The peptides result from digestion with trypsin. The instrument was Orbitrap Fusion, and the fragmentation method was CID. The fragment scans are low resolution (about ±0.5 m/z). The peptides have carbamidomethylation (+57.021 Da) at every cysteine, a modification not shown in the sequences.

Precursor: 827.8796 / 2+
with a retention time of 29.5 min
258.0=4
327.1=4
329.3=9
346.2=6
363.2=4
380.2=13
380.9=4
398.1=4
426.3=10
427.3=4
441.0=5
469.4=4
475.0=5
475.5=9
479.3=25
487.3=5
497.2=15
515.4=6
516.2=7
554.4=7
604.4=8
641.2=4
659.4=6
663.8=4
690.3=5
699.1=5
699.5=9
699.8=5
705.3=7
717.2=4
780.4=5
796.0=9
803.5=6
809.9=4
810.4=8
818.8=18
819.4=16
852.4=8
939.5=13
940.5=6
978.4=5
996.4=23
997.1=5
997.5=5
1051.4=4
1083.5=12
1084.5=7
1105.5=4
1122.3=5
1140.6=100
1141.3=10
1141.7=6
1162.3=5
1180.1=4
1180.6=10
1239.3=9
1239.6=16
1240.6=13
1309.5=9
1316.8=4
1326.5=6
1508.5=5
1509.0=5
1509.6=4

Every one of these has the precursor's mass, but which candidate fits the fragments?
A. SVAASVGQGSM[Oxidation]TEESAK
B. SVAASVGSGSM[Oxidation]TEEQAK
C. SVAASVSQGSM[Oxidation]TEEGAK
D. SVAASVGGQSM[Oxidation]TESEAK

B
Matched b and y ions: 10 for A, 22 for B, 10 for C and 10 for D.

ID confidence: 99%
Fragment annotation:
y11 1140.6
y9 996.4
precursor-H2O++ 818.8
y12 1239.6
b6-H2O 497.2
y8 939.5
y12 iso1 1240.6
y10 1083.5
b13 1180.6
y4 475.5
b4 329.3
y14++ 699.5
b14 1309.5
y7 852.4
y5 604.4
y10 iso1 1084.5
y6 705.3
b7-H2O 554.4
y3 346.2
y8 iso1 940.5
b10 803.5
b6 515.4
b8 659.4
y9-H2O 978.4
a6 487.3
y13++ 663.8